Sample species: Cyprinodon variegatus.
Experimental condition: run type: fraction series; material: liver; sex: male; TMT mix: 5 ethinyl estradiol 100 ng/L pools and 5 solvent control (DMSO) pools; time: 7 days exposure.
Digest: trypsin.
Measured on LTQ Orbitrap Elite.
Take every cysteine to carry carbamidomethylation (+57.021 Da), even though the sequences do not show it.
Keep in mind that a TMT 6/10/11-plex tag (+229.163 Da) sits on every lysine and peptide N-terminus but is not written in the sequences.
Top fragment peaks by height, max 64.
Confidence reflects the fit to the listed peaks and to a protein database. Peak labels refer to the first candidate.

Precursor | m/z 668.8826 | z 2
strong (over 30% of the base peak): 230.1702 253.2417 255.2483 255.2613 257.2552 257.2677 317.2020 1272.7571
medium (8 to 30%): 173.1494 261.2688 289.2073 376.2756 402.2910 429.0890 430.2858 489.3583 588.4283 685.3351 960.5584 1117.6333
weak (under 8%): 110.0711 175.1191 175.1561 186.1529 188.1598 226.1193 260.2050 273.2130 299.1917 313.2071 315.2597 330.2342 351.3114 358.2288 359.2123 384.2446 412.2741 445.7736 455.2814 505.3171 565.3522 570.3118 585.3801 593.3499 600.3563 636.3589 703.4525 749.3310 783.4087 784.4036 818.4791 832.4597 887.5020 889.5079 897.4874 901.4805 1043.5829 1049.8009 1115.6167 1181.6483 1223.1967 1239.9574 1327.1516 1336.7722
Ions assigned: 376.2756 = y(1), 489.3583 = y(2), 588.4283 = y(3), 703.4525 = y(4), 818.4791 = y(5), 889.5079 = y(6), 960.5584 = y(7), 749.3310 = b(5), 384.2446 = b(2)-CH4SO, 455.2814 = b(3)-CH4SO, 685.3351 = b(5)-CH4SO, 784.4036 = b(6)-CH4SO, 897.4874 = b(7)-CH4SO, 230.1702 = cleaved tag
Top hit: M(ox)AADDVIK - high
PTMs: oxidation on M1
Calculated mass: 1335.7474 Da
Mass error: +2.4 ppm
Explained intensity: 22%
Backbone bonds with an ion: 7 of 7
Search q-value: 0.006
Organism: Cyprinodon variegatus
Observed mass: 1335.751 Da
Order not shown by the fragments: none